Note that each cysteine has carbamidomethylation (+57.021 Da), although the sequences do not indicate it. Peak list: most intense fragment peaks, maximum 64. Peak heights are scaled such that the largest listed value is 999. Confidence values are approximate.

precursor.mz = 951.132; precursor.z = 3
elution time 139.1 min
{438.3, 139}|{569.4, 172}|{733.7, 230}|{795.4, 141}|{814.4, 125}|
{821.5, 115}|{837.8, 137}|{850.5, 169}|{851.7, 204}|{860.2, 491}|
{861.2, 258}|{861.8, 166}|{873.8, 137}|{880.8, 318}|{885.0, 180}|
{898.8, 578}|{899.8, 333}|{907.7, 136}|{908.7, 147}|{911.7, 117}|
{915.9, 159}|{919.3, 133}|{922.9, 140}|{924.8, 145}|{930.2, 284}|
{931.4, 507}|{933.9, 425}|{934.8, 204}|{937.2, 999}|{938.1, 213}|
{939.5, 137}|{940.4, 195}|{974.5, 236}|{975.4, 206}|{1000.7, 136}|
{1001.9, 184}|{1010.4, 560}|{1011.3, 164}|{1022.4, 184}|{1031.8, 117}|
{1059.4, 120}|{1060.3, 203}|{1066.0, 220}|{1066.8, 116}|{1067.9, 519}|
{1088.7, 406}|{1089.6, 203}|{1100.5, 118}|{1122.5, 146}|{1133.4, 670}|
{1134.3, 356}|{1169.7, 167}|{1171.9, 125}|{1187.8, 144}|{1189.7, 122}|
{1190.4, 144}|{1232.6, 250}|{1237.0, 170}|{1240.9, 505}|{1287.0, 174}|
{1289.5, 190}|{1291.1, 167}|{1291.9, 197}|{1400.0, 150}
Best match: unassigned
Measured neutral mass: 2850.374 Da

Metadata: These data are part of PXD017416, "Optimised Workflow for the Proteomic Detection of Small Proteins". Biological source: Bacillus subtilis subsp. subtilis str. 168. For digestion, trypsin was used. The technique used to fragment the peptides was CID. Fragment masses are of low resolution, good to about 0.5 m/z.